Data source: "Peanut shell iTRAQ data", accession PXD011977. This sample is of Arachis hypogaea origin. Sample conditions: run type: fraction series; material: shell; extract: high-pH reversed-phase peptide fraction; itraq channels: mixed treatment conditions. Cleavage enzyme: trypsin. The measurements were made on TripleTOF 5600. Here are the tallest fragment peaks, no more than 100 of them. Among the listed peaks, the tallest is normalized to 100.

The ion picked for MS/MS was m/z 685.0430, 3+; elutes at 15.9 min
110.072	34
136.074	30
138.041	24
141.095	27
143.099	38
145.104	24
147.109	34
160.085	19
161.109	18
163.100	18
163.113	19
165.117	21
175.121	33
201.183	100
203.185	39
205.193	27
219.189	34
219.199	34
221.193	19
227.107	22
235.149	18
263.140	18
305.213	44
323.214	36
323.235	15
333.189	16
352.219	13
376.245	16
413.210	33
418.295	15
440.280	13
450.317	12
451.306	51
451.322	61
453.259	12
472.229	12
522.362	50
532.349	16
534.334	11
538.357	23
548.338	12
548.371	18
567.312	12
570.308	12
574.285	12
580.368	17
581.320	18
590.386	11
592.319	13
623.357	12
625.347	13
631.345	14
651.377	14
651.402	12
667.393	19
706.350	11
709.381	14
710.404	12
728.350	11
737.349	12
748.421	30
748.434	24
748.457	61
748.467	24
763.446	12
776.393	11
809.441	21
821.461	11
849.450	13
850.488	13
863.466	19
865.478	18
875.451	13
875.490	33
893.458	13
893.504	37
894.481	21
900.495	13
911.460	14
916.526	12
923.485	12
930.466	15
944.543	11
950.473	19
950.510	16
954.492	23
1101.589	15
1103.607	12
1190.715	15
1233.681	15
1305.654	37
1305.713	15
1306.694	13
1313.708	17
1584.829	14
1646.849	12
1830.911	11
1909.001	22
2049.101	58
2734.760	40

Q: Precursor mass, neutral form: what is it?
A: Using (m/z − 1.00728) × 3, the mass is 2052.107 Da.

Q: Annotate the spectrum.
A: Y immonium 136.07, b2+ 263.14, intact tag 305.21, y1+ 451.32, y2+ 522.36, y9++ 631.35, y3+ 651.40, y4+ 748.46, y5+ 863.47, b7-H2O+ 875.49, b7+ 893.50, y6+ 950.51, b9+ 1103.61, b14-H2O+ 1584.83

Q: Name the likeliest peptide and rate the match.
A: YVIRPYTPISDPEAK(itraq8) (prob. 99%)

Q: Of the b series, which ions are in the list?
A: b2, b7 and b9.

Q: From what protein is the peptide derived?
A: NADH-cytochrome b5 reductase (Ahy_B10g100658, A0A444WXE2), residues 137 to 151.